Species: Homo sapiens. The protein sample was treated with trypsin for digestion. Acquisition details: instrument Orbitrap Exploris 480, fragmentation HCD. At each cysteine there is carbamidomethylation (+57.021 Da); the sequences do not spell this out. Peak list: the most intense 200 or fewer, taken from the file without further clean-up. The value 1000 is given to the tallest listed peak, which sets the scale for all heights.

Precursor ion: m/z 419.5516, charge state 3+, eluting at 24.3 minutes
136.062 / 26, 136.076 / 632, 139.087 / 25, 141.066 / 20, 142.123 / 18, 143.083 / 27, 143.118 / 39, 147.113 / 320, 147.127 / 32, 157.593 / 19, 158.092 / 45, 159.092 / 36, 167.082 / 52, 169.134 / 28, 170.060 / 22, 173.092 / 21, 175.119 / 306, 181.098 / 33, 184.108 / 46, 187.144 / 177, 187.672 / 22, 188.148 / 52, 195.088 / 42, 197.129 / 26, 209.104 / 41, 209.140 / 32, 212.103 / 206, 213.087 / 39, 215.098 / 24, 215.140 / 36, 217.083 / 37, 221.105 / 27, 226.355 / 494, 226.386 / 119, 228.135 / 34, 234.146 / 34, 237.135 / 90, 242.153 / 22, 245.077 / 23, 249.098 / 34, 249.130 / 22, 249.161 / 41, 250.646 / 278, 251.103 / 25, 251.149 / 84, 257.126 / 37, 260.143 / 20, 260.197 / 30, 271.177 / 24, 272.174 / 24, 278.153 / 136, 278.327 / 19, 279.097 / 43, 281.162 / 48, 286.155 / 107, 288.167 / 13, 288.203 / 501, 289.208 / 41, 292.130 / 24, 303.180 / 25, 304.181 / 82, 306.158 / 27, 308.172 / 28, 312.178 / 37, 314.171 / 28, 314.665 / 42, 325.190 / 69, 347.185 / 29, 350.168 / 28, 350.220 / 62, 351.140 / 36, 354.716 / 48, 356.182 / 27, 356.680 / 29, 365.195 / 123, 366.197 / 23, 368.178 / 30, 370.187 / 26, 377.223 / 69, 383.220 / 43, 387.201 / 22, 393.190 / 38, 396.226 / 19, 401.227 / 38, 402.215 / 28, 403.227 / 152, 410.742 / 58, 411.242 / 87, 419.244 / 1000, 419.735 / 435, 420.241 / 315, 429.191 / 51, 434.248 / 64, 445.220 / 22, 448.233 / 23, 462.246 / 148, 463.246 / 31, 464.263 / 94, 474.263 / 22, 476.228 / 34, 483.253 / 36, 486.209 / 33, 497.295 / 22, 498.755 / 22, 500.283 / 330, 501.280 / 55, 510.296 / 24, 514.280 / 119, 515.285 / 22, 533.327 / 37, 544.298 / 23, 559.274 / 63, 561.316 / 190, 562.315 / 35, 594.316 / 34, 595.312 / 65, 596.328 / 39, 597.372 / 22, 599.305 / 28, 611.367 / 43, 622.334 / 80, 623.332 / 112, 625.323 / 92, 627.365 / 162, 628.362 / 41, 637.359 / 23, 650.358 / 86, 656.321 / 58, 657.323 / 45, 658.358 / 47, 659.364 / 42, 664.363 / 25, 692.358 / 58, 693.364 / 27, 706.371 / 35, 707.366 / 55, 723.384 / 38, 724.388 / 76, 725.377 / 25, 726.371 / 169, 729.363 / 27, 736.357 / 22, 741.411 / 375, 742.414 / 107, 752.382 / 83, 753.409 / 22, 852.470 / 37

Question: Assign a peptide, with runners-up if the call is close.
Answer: YQHGLGTPDLR 99%

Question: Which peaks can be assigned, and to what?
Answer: [(175.119, "y1"), (288.203, "y2"), (403.227, "y3"), (500.283, "y4"), (250.646, "y4^2+"), (658.358, "y6"), (483.253, "y9^2+"), (365.195, "y10^3+"), (292.130, "b2"), (429.191, "b3"), (215.098, "b3^2+"), (486.209, "b4"), (599.305, "b5"), (656.321, "b6"), (158.092, "y1-NH3"), (271.177, "y2-NH3"), (377.223, "y7-H2O^2+"), (474.263, "y9-H2O^2+"), (370.187, "b7-H2O^2+"), (476.228, "b9-H2O^2+"), (228.135, "int GLG"), (308.172, "int HGL"), (136.076, "Y immonium"), (251.149, "y4^2+ iso1"), (289.208, "y2 iso1"), (657.323, "b6 iso1")]